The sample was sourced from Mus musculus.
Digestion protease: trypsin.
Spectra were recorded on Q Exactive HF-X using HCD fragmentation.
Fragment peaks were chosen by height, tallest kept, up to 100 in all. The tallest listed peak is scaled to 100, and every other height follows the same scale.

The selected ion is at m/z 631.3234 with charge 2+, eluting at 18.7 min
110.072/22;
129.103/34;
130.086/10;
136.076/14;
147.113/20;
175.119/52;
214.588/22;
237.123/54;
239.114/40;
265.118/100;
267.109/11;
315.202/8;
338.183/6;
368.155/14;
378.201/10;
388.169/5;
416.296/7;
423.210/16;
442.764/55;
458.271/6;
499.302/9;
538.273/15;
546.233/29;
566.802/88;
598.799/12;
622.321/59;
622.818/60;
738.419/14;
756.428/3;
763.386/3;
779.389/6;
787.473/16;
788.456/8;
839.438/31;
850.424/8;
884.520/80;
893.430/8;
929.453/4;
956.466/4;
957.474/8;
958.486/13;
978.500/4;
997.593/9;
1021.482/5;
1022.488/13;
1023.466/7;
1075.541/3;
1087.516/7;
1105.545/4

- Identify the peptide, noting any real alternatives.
  EHRPGPIGNER (0.98)

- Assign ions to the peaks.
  {"Imm-H": 110.072, "y1": 175.119, "a2": 239.114, "b2": 267.109, "b3": 423.210, "y10++": 566.802, "prec-H2O++": 622.321, "prec-H2O++ isotope": 622.818, "y8": 839.438, "b9": 958.486}

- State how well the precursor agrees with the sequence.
  With a calculated m/z of 631.3234, the error comes to -0.1 ppm.

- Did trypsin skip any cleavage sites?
  No, none.